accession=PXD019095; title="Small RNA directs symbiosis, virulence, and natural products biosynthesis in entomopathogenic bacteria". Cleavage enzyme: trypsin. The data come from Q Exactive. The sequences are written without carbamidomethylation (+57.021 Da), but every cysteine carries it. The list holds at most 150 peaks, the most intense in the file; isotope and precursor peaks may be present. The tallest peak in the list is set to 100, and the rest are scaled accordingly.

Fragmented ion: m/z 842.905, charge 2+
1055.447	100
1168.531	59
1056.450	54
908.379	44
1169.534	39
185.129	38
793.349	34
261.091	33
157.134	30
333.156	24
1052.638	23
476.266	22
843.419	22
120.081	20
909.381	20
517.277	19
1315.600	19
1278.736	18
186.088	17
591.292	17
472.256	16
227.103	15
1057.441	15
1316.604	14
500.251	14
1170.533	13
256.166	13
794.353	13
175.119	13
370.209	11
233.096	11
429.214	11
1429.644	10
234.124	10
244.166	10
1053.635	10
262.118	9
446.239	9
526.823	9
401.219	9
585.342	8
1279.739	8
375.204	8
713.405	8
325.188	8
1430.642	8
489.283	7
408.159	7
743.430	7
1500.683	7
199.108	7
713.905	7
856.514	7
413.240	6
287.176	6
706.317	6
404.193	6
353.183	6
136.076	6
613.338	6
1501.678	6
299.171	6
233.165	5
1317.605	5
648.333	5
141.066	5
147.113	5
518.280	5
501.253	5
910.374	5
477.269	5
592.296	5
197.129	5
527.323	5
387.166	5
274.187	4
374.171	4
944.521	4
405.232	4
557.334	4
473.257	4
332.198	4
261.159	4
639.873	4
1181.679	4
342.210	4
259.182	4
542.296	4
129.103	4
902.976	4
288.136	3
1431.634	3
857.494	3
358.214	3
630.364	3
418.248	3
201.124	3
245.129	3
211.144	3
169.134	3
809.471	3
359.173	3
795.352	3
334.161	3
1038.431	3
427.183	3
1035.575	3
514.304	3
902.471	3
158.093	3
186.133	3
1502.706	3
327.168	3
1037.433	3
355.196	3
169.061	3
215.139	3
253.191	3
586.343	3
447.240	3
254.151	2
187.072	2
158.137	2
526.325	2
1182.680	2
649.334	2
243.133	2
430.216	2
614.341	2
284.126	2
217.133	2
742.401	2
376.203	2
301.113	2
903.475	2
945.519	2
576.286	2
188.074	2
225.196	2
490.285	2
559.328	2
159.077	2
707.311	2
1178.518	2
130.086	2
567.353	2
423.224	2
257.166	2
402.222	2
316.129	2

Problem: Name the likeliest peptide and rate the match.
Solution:
#1 ALANFLFDSDDAMVR - 99%

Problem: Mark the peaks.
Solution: F immonium 120.08, a2+ 157.13, y1-NH3+ 158.09, a2+ 13C 158.14, int. DA-CO 159.08, y1+ 175.12, b2+ 185.13, int. AN 186.09, b2+ 13C 186.13, int. DA 187.07, int. FL-CO 233.17, int. NF-CO 234.12, b3+ 256.17, b3+ 13C 257.17, int. FL 261.16, int. NF 262.12, y2+ 274.19, int. LAN 299.17, int. ANF 333.16, int. ANF 13C 334.16, a4+ 342.21, b4-NH3+ 353.18, b4+ 370.21, int. NFL 375.20, int. NFL 13C 376.20, y3+ 405.23, int. LANF 446.24, int. LANF 13C 447.24, y4+ 476.27, y4+ 13C 477.27, a5+ 489.28, a5+ 13C 490.29, b5-NH3+ 500.25, b5-NH3+ 13C 501.25, b5+ 517.28, b5+ 13C 518.28, y5+ 591.29, y5+ 13C 592.30, b6-NH3+ 613.34, b6-NH3+ 13C 614.34, b6+ 630.36, y6+ 706.32, y6+ 13C 707.31, y7+ 793.35, y7+ 13C 794.35, y7+ 13C2 795.35, y8+ 908.38, y8+ 13C 909.38, y8+ 13C2 910.37, y9-H2O+ 1037.43, y9-H2O+ 13C 1038.43, y9+ 1055.45, y9+ 13C 1056.45, y9+ 13C2 1057.44, y10+ 1168.53, y10+ 13C 1169.53, y10+ 13C2 1170.53, y11+ 1315.60, y11+ 13C 1316.60, y11+ 13C2 1317.61, y12+ 1429.64, y12+ 13C 1430.64, y12+ 13C2 1431.63, y13+ 1500.68, y13+ 13C 1501.68, y13+ 13C2 1502.71
Further peaks fit a co-eluting peptide: MEFPEPVISVAIEPK [z=2] - y1+ 147.11, y2+ 244.17, b2+ 261.09, b3+ 408.16, y5+ 557.33, y7+ 743.43, y8+ 856.51, y10+ 1052.64, y11+ 1181.68, y12+ 1278.74